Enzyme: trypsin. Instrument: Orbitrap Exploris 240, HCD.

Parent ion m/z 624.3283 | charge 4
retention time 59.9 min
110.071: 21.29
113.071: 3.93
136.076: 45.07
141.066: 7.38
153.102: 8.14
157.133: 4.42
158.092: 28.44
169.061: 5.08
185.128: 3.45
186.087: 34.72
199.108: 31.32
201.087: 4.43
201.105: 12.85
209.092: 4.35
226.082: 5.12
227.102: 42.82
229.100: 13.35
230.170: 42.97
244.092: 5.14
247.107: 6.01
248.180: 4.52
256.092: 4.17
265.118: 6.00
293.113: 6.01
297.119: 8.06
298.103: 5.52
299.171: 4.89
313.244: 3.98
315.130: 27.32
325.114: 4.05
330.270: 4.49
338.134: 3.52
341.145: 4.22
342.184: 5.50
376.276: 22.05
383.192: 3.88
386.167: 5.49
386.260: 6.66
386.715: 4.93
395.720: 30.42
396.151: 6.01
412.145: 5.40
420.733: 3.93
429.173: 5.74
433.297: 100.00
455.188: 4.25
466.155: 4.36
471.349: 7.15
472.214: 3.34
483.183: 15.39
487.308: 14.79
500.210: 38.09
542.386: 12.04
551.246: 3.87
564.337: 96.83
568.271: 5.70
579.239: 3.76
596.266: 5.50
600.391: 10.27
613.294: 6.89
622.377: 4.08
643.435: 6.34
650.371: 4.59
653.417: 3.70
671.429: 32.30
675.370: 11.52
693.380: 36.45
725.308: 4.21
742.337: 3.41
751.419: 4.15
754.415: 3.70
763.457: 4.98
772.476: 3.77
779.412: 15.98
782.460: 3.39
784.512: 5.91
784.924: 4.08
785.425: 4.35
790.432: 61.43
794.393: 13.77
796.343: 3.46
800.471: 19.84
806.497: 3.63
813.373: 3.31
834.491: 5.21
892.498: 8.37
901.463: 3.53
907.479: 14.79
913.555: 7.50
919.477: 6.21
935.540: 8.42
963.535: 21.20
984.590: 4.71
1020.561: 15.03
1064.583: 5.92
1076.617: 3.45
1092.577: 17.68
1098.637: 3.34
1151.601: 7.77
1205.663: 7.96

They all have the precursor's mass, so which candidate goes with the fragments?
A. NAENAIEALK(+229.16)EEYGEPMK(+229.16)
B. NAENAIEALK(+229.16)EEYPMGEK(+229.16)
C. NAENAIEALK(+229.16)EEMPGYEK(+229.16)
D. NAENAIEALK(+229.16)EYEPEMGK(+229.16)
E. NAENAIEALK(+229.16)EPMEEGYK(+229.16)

Choose D, NAENAIEALK(+229.16)EYEPEMGK(+229.16). Series b and y, matched ions: 11 for A, 13 for B, 9 for C, 16 for D and 9 for E.

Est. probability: 99%
Identified fragments: Y immonium = 136.08 | int(AI-CO) = 157.13 | a2 = 158.09 | b2-NH3 = 169.06 | int(AI) = 185.13 | b2 = 186.09 | int(EP-CO) = 199.11 | int(AE) = 201.09 | int(EP-H2O) = 209.09 | int(EN-H2O) = 226.08 | int(EP) = 227.10 | tag ion = 230.17 | int(EN) = 244.09 | int(EY-CO) = 265.12 | int(EY) = 293.11 | b3-H2O = 297.12 | b3-NH3 = 298.10 | int(NAI) = 299.17 | b3 = 315.13 | y1 = 376.28 | int(AENA) = 386.17 | y5-H2O(2+) = 386.72 | y5(2+) = 395.72 | b4-NH3 = 412.15 | b4 = 429.17 | y2 = 433.30 | int(LK(+229.16)) = 471.35 | a5 = 472.21 | b5-NH3 = 483.18 | int(K(+229.16)E) = 487.31 | b5 = 500.21 | int(ALK(+229.16)) = 542.39 | y3 = 564.34 | b6-NH3 = 596.27 | int(LK(+229.16)E) = 600.39 | b6 = 613.29 | int(K(+229.16)EY) = 650.37 | int(EALK(+229.16)) = 671.43 | y4-H2O = 675.37 | y4 = 693.38 | b7-NH3 = 725.31 | b7 = 742.34 | int(LK(+229.16)EY) = 763.46 | b12-H2O(2+) = 779.41 | y9(2+) = 784.92 | y9(2+)+i = 785.43 | y5 = 790.43 | b8-NH3 = 796.34 | b8 = 813.37 | b14(2+) = 901.46 | y6 = 919.48